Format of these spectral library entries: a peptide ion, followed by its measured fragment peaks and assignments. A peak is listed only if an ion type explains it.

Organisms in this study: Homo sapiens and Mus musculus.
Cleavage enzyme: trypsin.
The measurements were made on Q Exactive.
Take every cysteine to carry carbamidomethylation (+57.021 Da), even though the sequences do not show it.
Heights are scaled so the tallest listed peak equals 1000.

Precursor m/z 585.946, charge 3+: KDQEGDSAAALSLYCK
    [129.103 130] y1-H2O
    [130.086 35] y1-NH3
    [133.043 28] imm. C(cam)
    [136.076 69] imm. Y
    [143.081 29] int. AA
    [147.113 77] y1
    [157.134 49] int. AL-CO
    [173.128 67] int. LS-CO
    [185.129 45] int. AL
    [201.123 280] int. LS
    [214.119 34] int. AAA
    [226.119 18] b2-H2O
    [244.091 16] int. DQ
    [244.130 26] b2
    [289.133 37] y2-H2O
    [307.144 468] y2
    [324.102 75] int. YC
    [364.187 40] int. SLY
    [451.701 32] b9++
    [470.208 457] y3
    [583.294 193] y4
    [670.323 1000] y5
    [673.283 54] b6
    [742.303 144] b7-H2O
    [760.310 71] b7
    [783.400 268] y6
    [813.333 116] b8-H2O
    [831.352 359] b8
    [854.439 231] y7
    [902.391 246] b9
    [925.491 36] y8
    [956.404 37] b10-NH3
    [973.420 385] b10
Reliability: confident, 99%

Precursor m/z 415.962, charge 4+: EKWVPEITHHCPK
    [129.102 226] y1-H2O
    [130.086 49] y1-NH3
    [147.113 80] y1
    [159.092 100] imm. W
    [197.129 36] int. VP
    [215.140 47] int. IT
    [226.155 73] y2-H2O
    [227.103 221] int. PE
    [227.138 21] y2-NH3
    [239.114 34] int. TH
    [244.165 153] y2
    [258.146 49] b2
    [298.097 115] int. HC
    [339.662 82] y5++
    [386.185 22] y3-H2O
    [404.197 145] y3
    [426.214 87] b3-H2O
    [437.723 24] y7-H2O++
    [444.226 92] b3
    [525.282 69] b4-H2O
    [541.253 306] y4
    [543.291 56] b4
    [678.313 80] y5
    [762.344 145] y6-NH3
    [779.355 223] y6
    [892.445 141] y7
    [1003.482 214] y8-H2O
    [1021.490 144] y8
    [1100.530 118] y9-H2O
    [1118.539 1000] y9
Reliability: confident, 99%

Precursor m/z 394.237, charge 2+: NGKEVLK
    [129.103 433] y1-H2O
    [130.087 237] y1-NH3
    [144.076 31] a2
    [147.113 362] y1
    [186.124 39] int. GK
    [260.197 150] y2
    [283.140 65] b3-NH3
    [300.165 27] b3
    [359.266 80] y3
    [412.184 67] b4-NH3
    [414.234 35] int. GKEV
    [429.210 69] b4
    [470.299 70] y4-H2O
    [488.310 252] y4
    [511.257 49] b5-NH3
    [528.279 162] b5
    [616.407 81] y5
    [623.352 50] b6-H2O
    [673.426 1000] y6
    [787.467 747] precursor
Reliability: confident, 99%

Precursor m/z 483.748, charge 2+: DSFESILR
    [120.078 713] imm. F
    [175.071 268] a2
    [175.119 215] y1
    [185.056 35] b2-H2O
    [203.066 109] b2
    [249.123 191] int. FE-CO
    [271.177 133] y2-NH3
    [277.119 66] int. FE
    [288.202 133] y2
    [332.126 33] b3-H2O
    [401.285 60] y3
    [488.319 1000] y4
    [599.347 198] y5-H2O
    [617.358 917] y5
    [764.428 496] y6
Reliability: confident, 99%

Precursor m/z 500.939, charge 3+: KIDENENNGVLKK
    [130.087 179] y1-NH3
    [147.113 521] y1
    [217.081 78] int. DE-CO
    [225.158 91] b2-NH3
    [229.119 115] int. ID
    [242.186 520] b2
    [245.077 77] int. DE
    [271.141 132] int. NGV
    [275.208 303] y2
    [339.204 104] b3-H2O
    [357.213 257] b3
    [388.292 484] y3
    [469.233 104] b4-NH3
    [486.261 146] b4
    [487.359 320] y4
    [544.381 1000] y5
    [583.276 226] b5-NH3
    [600.300 169] b5
    [630.313 178] y11++
    [658.427 235] y6
    [729.346 349] b6
    [772.474 182] y7
Reliability: confident, 99%